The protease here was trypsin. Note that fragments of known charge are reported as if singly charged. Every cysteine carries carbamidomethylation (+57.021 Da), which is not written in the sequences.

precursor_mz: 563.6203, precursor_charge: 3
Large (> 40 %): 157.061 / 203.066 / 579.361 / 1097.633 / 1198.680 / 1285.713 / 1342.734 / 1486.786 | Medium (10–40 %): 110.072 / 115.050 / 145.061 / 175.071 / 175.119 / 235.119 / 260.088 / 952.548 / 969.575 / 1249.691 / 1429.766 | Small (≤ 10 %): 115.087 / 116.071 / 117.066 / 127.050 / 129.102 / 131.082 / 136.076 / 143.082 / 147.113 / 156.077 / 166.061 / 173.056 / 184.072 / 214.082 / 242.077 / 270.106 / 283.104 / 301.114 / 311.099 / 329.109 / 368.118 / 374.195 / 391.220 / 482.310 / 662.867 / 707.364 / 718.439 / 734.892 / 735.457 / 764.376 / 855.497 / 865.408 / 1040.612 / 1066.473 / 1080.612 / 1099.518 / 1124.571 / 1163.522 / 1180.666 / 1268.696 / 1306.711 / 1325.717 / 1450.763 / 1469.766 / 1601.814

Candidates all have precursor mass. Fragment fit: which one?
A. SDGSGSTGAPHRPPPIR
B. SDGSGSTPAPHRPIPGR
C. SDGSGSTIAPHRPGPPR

Choose A, SDGSGSTGAPHRPPPIR. Matched b and y ions per candidate: 15 for A, 10 for B and 10 for C.

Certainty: 99%
Fragment ions:
imm(H)	110.072
internal GS-28	117.066
internal GS-18	127.050
internal GS	145.061
internal DG	173.056
a2	175.071
y1	175.119
b2	203.066
internal PH	235.119
b3-18	242.077
b3	260.088
b4-18	329.109
internal PHR	391.220
y4	482.310
y5	579.361
y13-18^2+	662.867
y6-17	718.439
y15-18^2+	734.892
y6	735.457
y7-17	855.497
y8-17	952.548
y8	969.575
y9	1040.612
y10-17	1080.612
y10	1097.633
y11-18	1180.666
y11	1198.680
y12-17	1268.696
y12	1285.713
y13-17	1325.717
y13	1342.734
y14	1429.766
y15-17	1469.766
y15	1486.786
y16	1601.814